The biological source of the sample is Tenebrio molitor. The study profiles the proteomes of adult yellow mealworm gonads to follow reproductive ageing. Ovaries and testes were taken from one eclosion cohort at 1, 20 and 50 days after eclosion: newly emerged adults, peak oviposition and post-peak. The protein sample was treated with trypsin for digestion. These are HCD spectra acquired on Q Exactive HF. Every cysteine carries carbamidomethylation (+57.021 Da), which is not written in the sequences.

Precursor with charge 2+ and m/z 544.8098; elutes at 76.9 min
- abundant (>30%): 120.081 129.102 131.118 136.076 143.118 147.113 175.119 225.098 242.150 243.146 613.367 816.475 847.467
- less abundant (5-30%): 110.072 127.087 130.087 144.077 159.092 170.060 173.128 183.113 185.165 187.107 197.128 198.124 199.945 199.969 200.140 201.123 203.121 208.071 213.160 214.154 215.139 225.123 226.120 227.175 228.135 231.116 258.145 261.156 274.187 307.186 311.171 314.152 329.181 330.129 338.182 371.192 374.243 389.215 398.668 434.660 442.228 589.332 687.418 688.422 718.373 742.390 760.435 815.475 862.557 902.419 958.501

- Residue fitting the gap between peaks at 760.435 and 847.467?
  Spacing 87.032 -> serine (S), residue mass 87.032.

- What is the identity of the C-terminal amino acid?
  Residue: arginine (R).

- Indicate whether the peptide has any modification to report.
  Negative.

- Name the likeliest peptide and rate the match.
  LQSFPIEVR 0.99

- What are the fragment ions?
  * 175.119 = y1 +R
* 274.187 = y2 +V
* 613.367 = y5 +PIE
* 307.186 = y5(2+)
* 760.435 = y6 +F
* 847.467 = y7 +S
* 242.150 = b2 +LQ
* 329.181 = b3 +S
* 958.501 = y8-NH3
* 225.123 = b2-NH3
* 311.171 = b3-H2O
* 214.154 = a2
* 120.081 = imm F

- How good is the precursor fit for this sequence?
  The error is +2.3 ppm, given a calculated m/z of 544.8086.

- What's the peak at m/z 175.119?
  m/z 175.119 = y1; the last residue (R), charge 1+.

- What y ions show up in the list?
  y1, y2, y5, y6 and y7.